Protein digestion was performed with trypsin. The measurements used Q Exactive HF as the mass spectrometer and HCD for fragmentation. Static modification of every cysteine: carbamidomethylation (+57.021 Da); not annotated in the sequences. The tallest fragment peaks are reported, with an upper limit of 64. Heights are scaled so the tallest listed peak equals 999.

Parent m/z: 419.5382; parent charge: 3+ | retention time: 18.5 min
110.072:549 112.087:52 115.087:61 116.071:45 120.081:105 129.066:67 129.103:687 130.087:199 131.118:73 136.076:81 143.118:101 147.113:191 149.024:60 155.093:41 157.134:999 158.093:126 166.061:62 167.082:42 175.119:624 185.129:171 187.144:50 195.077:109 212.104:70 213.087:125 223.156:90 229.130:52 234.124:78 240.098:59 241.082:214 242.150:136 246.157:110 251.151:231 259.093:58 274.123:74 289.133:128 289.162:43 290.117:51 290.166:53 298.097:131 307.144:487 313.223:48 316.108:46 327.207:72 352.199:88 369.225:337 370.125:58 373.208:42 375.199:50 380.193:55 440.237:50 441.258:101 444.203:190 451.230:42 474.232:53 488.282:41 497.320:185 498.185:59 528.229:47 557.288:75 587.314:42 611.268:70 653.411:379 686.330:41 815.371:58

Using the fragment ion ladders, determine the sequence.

The 3+ precursor ion, m/z 419.5382, has neutral mass 1255.593 Da.

y ions: C-terminus first, starting mass water plus a proton (19.018):
y1 147.113: +128.095 = K
y2 307.144: +160.031 = C(+57.02)
y3 444.203: +137.059 = H
y4 557.288: +113.085 = L/I
y5 686.330: +129.042 = E
y6 815.371: +129.041 = E
Delta (MH+ - last y): 441.23 = a gap, not read here

These singly charged ions give only part of the sequence: [gap 441.23]EELHCK. Read L as L or I.

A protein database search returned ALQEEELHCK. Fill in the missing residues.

- ALQE: calculated 441.222, observed 441.23
Whole peptide: calculated 1255.587 Da, measured 1255.593.

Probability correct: 99%
Fragment annotation: 147.11 y1, 307.14 y2, 444.20 y3, 557.29 y4, 686.33 y5, 815.37 y6, 185.13 b2, 129.10 y1-H2O, 130.09 y1-NH3, 289.13 y2-H2O, 290.12 y2-NH3, 528.23 y8-NH3^2, 157.13 a2, 380.19 ELH internal, 110.07 imm(H)